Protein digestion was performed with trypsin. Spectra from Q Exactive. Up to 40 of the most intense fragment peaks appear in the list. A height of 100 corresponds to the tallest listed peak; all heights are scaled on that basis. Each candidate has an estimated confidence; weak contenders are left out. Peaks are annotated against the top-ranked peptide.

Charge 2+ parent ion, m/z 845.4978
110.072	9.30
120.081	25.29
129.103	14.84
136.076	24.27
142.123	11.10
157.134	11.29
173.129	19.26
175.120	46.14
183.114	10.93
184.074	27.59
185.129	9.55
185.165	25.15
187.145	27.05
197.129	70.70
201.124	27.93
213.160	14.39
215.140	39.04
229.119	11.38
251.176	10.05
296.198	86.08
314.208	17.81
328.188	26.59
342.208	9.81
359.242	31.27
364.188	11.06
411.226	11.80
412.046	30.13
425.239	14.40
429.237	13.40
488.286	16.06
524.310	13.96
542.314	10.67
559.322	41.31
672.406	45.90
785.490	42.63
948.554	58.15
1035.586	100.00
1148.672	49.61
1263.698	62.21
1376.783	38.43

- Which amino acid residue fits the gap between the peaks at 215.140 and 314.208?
  Observed 99.068, residue mass 99.068, matched to valine (V).

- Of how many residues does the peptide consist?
  It contains 15 residues.

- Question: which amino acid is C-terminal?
  R = arginine.

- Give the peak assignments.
  y1 +R 175.120
y3 +AI 359.242
y4 +E 488.286
y5 +A 559.322
y6 +L 672.406
y7 +L 785.490
y8 +Y 948.554
y9 +S 1035.586
y10 +L 1148.672
y11 +D 1263.698
y12 +L 1376.783
b2 +LT 215.140
b3 +V 314.208
b2-H2O 197.129
b3-H2O 296.198
b5-H2O 524.310
a2 187.145
int. LA-CO 157.134
int. TV-CO 173.129
int. TV-H2O 183.114
int. LA 185.129
int. VL-CO 185.165
int. TV 201.124
int. VL 213.160
int. LD 229.119
int. VLD 328.188
int. LSY 364.188
int. TVLD 429.237
imm(Y) 136.076

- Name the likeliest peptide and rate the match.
  #1 LTVLDLSYLLAEAIR (high)

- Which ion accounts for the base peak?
  Ion y9 is the peak at m/z 1035.586: the last 9 residues (SYLLAEAIR), charge 1+.

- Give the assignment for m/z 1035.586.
  The peak at m/z 1035.586 comes from y9, that is, the last 9 residues (SYLLAEAIR), charge 1+.